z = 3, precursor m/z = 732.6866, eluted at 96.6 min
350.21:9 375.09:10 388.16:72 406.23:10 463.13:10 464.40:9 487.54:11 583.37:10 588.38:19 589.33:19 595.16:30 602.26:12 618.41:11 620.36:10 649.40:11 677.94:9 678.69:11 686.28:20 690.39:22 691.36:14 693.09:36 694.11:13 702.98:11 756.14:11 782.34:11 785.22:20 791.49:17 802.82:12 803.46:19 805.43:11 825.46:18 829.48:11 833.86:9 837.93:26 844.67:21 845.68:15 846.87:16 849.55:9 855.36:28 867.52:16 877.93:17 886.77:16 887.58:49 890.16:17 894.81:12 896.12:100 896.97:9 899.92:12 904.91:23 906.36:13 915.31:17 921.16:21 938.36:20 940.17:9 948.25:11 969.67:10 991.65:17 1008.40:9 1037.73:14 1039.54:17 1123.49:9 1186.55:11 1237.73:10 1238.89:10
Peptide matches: {"[+27.9949]-ITYGETGGNSPVQEFTVPGSK": "tentative"}
Observed mass: 2195.038 Da
Ion assignments:
y(4): 388.16
y(6) +TV: 588.38
y(16)^2: 802.82
y(17)^2 +E: 867.52
y(18)^2 +G: 896.12
b(3) +[+27.9949]-ITY: 406.23
b(4) +G: 463.13
b(6) +ET: 693.09
b(9) +GGN: 921.16
b(10) +S: 1008.40
b(16)^2: 855.36
b(17)^2 +V: 904.91
b(6) M+1: 694.11

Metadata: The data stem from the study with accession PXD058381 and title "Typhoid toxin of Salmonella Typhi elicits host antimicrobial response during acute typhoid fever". organism=Homo sapiens. Sample conditions: material: blood plasma, immunodepleted of 14 abundant proteins. The proteins underwent trypsin digestion. Instrument and fragmentation method: LTQ Orbitrap Elite, CID. The fragment scans are low resolution (about ±0.5 m/z).